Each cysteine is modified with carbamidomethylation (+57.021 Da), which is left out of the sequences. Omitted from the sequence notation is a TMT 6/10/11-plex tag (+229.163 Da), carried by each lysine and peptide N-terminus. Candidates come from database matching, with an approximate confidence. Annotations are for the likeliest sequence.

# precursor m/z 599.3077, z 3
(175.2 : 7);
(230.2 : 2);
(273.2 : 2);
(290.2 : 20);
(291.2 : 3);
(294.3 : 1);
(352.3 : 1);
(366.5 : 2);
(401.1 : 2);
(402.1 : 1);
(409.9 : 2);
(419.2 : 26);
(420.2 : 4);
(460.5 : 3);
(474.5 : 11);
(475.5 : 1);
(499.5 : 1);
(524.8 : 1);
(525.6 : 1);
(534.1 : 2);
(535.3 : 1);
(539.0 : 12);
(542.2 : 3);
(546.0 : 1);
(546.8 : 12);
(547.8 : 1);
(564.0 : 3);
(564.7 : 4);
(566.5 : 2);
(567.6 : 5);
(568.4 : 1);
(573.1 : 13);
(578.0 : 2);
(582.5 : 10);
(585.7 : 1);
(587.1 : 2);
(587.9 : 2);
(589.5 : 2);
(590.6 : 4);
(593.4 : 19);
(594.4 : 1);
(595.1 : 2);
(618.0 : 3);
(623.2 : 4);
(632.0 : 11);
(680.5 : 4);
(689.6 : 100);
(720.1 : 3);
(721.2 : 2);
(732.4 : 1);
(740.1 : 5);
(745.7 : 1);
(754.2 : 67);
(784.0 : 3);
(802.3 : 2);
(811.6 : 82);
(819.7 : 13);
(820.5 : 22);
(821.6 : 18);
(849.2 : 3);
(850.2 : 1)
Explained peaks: 175.2 is y1 +R; 290.2 is y2 +D; 419.2 is y3 +E; 366.5 is b3^2+ +KGS; 409.9 is b4^2+ +S; 474.5 is b5^2+ +E; 539.0 is b6^2+ +E; 582.5 is b7^2+ +S; 632.0 is b8^2+ +V; 689.6 is b9^2+ +D; 754.2 is b10^2+ +E; 811.6 is b11^2+ +D; 680.5 is b9-18^2+; 593.4 is prec-18^3+; 420.2 is y3 isotope
Sequences that fit: {"KGSSEESVDEDR": "near certain"}
Modifications: only the fixed ones
Elemental formula: C67[13C]8H124N18[15N]2O30
Monoisotopic mass: 1794.9001 Da
Mass error: +0.6 ppm
Explained intensity: 70%
Bond coverage: 9 of 11
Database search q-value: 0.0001
Order not shown by the fragments: K1-S3

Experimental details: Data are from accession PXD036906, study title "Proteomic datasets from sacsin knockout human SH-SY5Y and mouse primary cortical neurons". Source species: Mus musculus. Protease for the digest: trypsin. MS2 fragmentation method: CID. Fragment tolerance: 0.5 m/z.